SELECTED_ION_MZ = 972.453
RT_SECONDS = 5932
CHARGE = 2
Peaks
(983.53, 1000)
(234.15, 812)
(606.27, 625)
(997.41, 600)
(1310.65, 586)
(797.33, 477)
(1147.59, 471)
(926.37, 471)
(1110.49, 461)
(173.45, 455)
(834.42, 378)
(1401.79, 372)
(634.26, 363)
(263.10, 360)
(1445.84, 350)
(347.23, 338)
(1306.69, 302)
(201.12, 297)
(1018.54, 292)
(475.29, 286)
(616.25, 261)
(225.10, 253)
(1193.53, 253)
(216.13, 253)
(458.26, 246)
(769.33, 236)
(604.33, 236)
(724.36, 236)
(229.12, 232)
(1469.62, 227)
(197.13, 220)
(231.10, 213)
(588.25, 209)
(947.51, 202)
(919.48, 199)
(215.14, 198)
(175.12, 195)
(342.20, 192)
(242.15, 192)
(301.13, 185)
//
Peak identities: 234.15 -> y2, 347.23 -> y3, 475.29 -> y4, 604.33 -> y5, 834.42 -> y7, 947.51 -> y8, 1018.54 -> y9, 1147.59 -> y10, 1310.65 -> y11, 724.36 -> y12++, 263.10 -> b2, 634.26 -> b5, 797.33 -> b6, 926.37 -> b7, 997.41 -> b8, 1110.49 -> b9, 606.27 -> b10++, 1469.62 -> b12, 216.13 -> y2-H2O, 458.26 -> y4-NH3, 616.25 -> b5-H2O, 1193.53 -> b10-H2O, 769.33 -> a6, 197.13 -> internal LT-H2O, 201.12 -> internal LS, 215.14 -> internal LT, 225.10 -> internal SH, 231.10 -> internal TE, 242.15 -> internal QL, 301.13 -> internal HY
Candidates, best first: {"FDFSHYEALTEEQLSK": "99%"}
Modifications: none
Monoisotopic mass: 1942.8949 Da
Matched intensity: 74%
Taxon: Fusobacterium nucleatum
Observed mass: 1942.891 Da

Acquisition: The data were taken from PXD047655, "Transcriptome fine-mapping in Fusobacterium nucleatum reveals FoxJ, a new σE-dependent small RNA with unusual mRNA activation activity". Sample source (organism): Fusobacterium nucleatum subsp. nucleatum ATCC 23726. Experimental condition: strain: ATCC 23726; material: cells; genome: NZ_CP028109.1. For digestion, trypsin was used. Instrument: Orbitrap Fusion; fragmentation: HCD.